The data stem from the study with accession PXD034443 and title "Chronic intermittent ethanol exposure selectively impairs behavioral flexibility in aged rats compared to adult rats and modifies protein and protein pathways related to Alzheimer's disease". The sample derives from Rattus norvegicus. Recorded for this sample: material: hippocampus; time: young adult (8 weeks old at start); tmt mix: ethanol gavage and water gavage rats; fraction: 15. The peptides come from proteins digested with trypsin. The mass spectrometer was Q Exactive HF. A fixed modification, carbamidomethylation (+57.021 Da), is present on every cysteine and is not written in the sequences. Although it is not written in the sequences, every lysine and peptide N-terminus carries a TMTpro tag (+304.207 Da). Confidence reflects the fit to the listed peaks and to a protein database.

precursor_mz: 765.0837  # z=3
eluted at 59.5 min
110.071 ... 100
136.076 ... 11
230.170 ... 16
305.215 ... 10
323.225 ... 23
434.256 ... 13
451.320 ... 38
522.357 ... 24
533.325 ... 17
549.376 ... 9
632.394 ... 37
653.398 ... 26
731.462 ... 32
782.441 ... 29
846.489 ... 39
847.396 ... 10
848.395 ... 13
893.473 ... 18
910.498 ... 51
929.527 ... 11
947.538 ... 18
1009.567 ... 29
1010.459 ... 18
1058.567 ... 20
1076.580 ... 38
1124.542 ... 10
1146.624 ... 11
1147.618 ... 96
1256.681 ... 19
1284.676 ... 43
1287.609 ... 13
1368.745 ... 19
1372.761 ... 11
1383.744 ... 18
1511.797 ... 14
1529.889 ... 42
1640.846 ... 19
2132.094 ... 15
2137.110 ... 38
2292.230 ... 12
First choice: EVVVDTEAHVQEMAK (near certain, 99%)
Elemental formula: C87[13C]14H167N21[15N]4O32S
Calculated mass: 2292.2281 Da
Error: +0.5 ppm
Share of listed intensity explained: 75%
Bonds covered: 14 of 14
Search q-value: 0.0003
From protein: Family with sequence similarity 185, member A (Fam185a, A0A8I6A565)
Organism: Rattus norvegicus
Observed mass: 2292.229 Da
Peaks accounted for: [(110.071, "H immonium"), (305.215, "tag ion"), (434.256, "b_1"), (451.320, "y_1"), (522.357, "y_2"), (533.325, "b_2"), (632.394, "b_3"), (653.398, "y_3"), (731.462, "b_4"), (782.441, "y_4"), (846.489, "b_5"), (893.473, "y_5-NH3"), (910.498, "y_5"), (929.527, "b_6-H2O"), (947.538, "b_6"), (1009.567, "y_6"), (1058.567, "b_7-H2O"), (1076.580, "b_7"), (1146.624, "y_7"), (1147.618, "b_8"), (1256.681, "a_9"), (1284.676, "b_9"), (1383.744, "b_10"), (1511.797, "b_11"), (1640.846, "b_12")]